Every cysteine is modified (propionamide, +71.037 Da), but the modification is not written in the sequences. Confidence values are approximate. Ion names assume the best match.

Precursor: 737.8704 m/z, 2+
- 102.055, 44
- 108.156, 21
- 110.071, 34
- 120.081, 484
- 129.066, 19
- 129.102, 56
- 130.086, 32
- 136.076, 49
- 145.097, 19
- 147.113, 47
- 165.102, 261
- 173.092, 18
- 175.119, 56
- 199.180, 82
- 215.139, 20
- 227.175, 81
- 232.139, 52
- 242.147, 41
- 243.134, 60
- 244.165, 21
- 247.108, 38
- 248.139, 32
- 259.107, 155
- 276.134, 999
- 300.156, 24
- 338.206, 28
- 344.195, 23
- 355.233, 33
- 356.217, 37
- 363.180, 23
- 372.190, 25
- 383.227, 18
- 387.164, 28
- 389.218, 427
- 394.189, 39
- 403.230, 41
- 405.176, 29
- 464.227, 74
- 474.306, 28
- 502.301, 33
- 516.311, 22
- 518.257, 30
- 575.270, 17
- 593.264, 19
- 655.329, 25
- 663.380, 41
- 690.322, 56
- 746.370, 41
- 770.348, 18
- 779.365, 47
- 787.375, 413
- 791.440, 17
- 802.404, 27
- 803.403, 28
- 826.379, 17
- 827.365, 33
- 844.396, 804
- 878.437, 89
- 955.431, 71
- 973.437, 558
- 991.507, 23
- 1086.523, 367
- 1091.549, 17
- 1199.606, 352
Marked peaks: 175.119 (y1 +R) | 232.139 (y2 +G) | 363.180 (y3 +M) | 464.227 (y4 +T) | 593.264 (y5 +E) | 690.322 (y6 +P) | 787.375 (y7 +P) | 394.189 (y7++) | 844.396 (y8 +G) | 973.437 (y9 +E) | 1086.523 (y10 +L) | 1199.606 (y11 +L) | 276.134 (b2 +FQ) | 389.218 (b3 +L) | 502.301 (b4 +L) | 770.348 (y7-NH3) | 826.379 (y8-H2O) | 827.365 (y8-NH3) | 955.431 (y9-H2O) | 655.329 (y12-H2O++) | 259.107 (b2-NH3) | 372.190 (b3-NH3) | 248.139 (a2) | 474.306 (a4) | 199.180 (LL-CO internal) | 215.139 (LE-CO internal) | 227.175 (LL internal) | 242.147 (QL internal) | 243.134 (LE internal) | 338.206 (LLE-H2O internal) | 355.233 (QLL internal) | 356.217 (LLE internal) | 102.055 (immonium E) | 120.081 (immonium F)
Interpretation: FQLLEGPPETMGR (very strong)
Modifications: none
Formula: C65H103N17O20S
Precursor error: -1.6 ppm
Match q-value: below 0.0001
Species: Bos taurus
Neutral mass: 1473.726 Da
Another precursor seems to contribute: LGEHNIDVLEGNEQFINAAK (3+, m/z 737.70): 147.113 (y1) | 300.156 (b3) | 403.230 (y4) | 516.311 (y5) | 663.380 (y6) | 779.365 (b7) | 791.440 (y7) | 878.437 (b8) | 1091.549 (y10)

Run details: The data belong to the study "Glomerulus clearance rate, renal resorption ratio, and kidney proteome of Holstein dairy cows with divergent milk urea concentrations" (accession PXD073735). The sample analysed here came from Bos taurus. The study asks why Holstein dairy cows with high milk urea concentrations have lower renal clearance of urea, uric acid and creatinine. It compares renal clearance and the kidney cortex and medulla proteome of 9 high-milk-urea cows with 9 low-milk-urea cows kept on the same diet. Sample conditions: strain: German Holstein; material: kidney cortex and medulla; medium: total mixed ration, 15% crude protein. Enzymatic digestion was performed using trypsin. Spectra from Q Exactive HF.